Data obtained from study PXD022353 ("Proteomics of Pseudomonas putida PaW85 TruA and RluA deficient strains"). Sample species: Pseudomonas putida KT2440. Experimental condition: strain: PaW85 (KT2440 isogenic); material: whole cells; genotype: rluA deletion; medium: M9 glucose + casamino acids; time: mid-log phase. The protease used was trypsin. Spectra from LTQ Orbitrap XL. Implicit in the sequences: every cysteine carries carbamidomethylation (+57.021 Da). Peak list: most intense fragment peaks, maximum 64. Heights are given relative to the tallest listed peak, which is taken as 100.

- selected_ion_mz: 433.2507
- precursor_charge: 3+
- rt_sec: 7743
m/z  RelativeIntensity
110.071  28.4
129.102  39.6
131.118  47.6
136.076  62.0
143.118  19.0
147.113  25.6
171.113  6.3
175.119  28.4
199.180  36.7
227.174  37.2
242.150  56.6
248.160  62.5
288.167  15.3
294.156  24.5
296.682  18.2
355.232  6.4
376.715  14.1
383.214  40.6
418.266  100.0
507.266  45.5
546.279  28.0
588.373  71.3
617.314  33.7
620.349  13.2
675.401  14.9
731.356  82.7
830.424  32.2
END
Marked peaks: 175.119 is y1 +R, 383.214 is y3 +AH, 546.279 is y4 +Y, 617.314 is y5 +A, 731.356 is y6 +N, 830.424 is y7 +V, 242.150 is b2 +LQ, 355.232 is b3 +L, 199.180 is internal LL-CO, 227.174 is internal LL, 110.071 is imm H, 136.076 is imm Y
Call: LQLLVNAYAHR (prob. 99%)
Elemental formula: C59H96N18O15
Monoisotopic mass: 1296.7303 Da
Precursor mass error: +0.0 ppm
Intensity explained: 48%
Protein: Chromosome partitioning protein ParA (PP_0693, Q88Q05)
Location: 672-682
Residues whose order the peaks leave open: L1-Q2, A9-H10
Likely interfering peptide: GVHVNLSGIGLTK [z=3] - 147.113 is y1, 248.160 is y2, 294.156 is b3, 418.266 is y4, 507.266 is b5, 588.373 is y6, 620.349 is b6, 675.401 is y7